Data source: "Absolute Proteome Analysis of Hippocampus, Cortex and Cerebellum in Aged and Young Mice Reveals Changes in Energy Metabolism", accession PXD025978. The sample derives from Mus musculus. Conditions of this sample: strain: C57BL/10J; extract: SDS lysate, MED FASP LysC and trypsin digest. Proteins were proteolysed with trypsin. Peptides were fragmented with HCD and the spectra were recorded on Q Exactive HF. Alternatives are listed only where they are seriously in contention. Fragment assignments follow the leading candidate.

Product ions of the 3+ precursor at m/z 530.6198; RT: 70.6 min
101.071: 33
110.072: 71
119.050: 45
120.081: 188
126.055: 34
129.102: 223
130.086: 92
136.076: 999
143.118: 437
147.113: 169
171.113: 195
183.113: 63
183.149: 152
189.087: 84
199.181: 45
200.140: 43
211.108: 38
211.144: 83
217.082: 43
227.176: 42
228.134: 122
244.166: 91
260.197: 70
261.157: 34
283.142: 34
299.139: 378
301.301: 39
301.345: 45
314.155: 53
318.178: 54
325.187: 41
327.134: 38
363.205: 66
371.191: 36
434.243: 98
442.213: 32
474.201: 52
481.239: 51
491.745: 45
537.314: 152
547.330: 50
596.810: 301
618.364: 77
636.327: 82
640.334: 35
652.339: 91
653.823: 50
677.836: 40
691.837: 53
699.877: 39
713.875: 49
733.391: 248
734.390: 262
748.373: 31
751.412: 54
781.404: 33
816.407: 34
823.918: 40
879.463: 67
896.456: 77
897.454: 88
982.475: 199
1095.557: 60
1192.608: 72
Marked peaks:
147.113 y1
537.314 y4
652.339 y5
751.412 y6
879.463 y7
982.475 y8
491.745 y8^2
1095.557 y9
1192.608 y10
596.810 y10^2
653.823 y11^2
171.113 b2
129.102 y1-H2O
130.086 y1-NH3
200.140 y2-H2O
733.391 y6-H2O
734.390 y6-NH3
143.118 a2
183.149 internal PL-CO
211.144 internal PL
228.134 internal LN
314.155 internal PLC
325.187 internal LNP
442.213 internal PLCQ
101.071 Q immonium
136.076 Y immonium
ID: AVLNPLCQVDYRAK (99%)
Mods: none
Precursor mass error: -1.2 ppm
Share of listed intensity explained: 63%
Backbone bonds with an ion: 10 of 13
Source protein: Protein transport protein Sec23A (Sec23a, Q01405)
Species: Mus musculus
Measured neutral mass: 1588.838 Da
Order taken from the database: A1-V2, Y11-A13
Further peaks fit a co-eluting peptide: YYDAIACLK, 2+, precursor 530.26. Ions: y2 260.197, b2 327.134, y3 363.205, y4 434.243, y5 547.330, y6 618.364, y8 896.456